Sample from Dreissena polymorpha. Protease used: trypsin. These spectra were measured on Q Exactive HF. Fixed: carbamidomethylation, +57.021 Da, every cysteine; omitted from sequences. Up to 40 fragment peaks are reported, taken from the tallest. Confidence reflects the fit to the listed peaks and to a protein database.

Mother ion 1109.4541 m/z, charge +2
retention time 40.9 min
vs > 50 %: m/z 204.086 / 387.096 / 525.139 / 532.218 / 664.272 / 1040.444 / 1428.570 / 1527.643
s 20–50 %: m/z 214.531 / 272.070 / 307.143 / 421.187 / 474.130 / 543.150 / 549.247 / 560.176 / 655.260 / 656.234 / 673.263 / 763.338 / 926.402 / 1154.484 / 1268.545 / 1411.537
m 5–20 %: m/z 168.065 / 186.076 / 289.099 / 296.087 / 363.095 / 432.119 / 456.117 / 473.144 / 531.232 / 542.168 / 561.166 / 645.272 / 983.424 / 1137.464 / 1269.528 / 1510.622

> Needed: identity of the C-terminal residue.
K, that is, lysine.

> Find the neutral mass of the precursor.
Evaluating 2 × (m/z − 1.00728) gives 2216.894 Da.

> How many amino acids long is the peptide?
Number of residues: 19.

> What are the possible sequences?
QCDSSIVCNNGGYVDQNCK - 99%

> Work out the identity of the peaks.
272.070 b2-NH3, 289.099 b2, 307.143 y2, 363.095 internal CDS, 387.096 b3-NH3, 421.187 y3, 473.144 b4-H2O, 474.130 b4-NH3, 531.232 y4-H2O, 532.218 y4-NH3, 549.247 y4, 560.176 b5-H2O, 561.166 b5-NH3, 664.272 y5, 673.263 b6-H2O, 763.338 y6, 926.402 y7, 983.424 y8, 1040.444 y9, 1137.464 y10-NH3, 1154.484 y10, 1268.545 y11, 1411.537 y12-NH3, 1428.570 y12, 1510.622 y13-NH3, 1527.643 y13

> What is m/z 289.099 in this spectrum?
The ion b2 gives the peak at m/z 289.099; it corresponds to the first 2 residues (QC), charge 1+.